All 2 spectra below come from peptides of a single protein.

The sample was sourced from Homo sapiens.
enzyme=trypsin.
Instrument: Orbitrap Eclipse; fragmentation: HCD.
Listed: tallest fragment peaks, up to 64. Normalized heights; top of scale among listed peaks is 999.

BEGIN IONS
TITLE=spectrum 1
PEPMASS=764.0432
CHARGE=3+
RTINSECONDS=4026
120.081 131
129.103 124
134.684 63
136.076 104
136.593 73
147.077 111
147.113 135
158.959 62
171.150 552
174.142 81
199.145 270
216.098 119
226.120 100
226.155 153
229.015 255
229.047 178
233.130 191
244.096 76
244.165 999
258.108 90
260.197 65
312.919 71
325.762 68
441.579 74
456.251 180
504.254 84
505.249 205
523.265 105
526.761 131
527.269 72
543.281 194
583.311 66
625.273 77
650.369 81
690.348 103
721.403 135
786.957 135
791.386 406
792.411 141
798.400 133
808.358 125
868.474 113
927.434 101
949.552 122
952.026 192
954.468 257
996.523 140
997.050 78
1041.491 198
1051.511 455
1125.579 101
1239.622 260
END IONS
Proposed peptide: VVSQVHAFQENPYTFSPDPK - 0.99
Explained peaks: immonium F (120.081) | y1-H2O (129.103) | immonium Y (136.076) | y1 (147.113) | a2 (171.150) | b2 (199.145) | SQ internal (216.098) | y2-H2O (226.155) | EN internal (244.096) | y2 (244.165) | QE internal (258.108) | y4 (456.251) | y5 (543.281) | b6 (650.369) | y6 (690.348) | b7 (721.403) | y7 (791.386) | b8 (868.474) | y8 (954.468) | b9 (996.523) | y9 (1051.511) | b10 (1125.579) | b11 (1239.622)

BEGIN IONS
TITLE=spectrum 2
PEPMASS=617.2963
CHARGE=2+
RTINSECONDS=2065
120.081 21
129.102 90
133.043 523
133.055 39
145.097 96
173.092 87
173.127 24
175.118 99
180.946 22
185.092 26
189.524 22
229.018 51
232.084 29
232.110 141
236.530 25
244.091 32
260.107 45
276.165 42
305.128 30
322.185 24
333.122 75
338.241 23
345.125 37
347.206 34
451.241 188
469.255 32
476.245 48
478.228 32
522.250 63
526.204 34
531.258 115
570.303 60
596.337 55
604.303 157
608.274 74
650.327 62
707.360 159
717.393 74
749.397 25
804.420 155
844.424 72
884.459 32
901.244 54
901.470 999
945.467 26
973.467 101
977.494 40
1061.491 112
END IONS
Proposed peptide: TAC(+57.02)PSLQEATR - 0.99
Explained peaks: immonium C(cam) (133.043) | a2 (145.097) | b2 (173.092) | y1 (175.118) | PS internal (185.092) | y2 (276.165) | a3 (305.128) | b3 (333.122) | C(+57.02)PS internal (345.125) | y3 (347.206) | y8 2+ (451.241) | y4 (476.245) | y9-H2O 2+ (522.250) | y9 2+ (531.258) | y5 (604.303) | y6 (717.393) | y7 (804.420) | y8 (901.470) | y9 (1061.491)

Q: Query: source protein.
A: Kinase non-catalytic C-lobe domain-containing protein 1 (KNDC1, Q76NI1).